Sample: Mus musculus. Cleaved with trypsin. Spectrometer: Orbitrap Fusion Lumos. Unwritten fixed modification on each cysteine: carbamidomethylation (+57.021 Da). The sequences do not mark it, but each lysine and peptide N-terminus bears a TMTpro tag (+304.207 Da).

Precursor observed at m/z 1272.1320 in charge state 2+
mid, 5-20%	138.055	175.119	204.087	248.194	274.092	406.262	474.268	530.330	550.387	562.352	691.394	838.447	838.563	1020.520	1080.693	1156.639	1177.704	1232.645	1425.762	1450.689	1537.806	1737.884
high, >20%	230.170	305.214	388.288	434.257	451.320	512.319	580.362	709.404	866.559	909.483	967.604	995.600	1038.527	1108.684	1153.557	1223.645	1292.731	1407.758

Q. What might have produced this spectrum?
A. EKEIS(+79.97)DDEAEEEK
ID confidence: 0.99
Other possibilities: none found

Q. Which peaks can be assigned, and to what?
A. 451.320 y1 | 580.362 y2 | 709.404 y3 | 838.447 y4 | 909.483 y5 | 1038.527 y6 | 1153.557 y7 | 434.257 b1 | 866.559 b2 | 995.600 b3 | 1108.684 b4 | 562.352 y2-H2O | 691.394 y3-H2O | 1020.520 y6-H2O | 1450.689 y10-H3PO4 | 1177.704 b5-H3PO4 | 1292.731 b6-H3PO4 | 1407.758 b7-H3PO4 | 406.262 a1 | 838.563 a2 | 967.604 a3 | 1080.693 a4 | 305.214 whole tag

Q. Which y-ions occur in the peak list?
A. y1, y2, y3, y4, y5, y6 and y7.

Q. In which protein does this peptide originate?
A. Heat shock protein HSP 90-beta (Hsp90ab1, P11499), residues 222 to 234.

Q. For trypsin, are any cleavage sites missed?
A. Uncut after K2; total 1.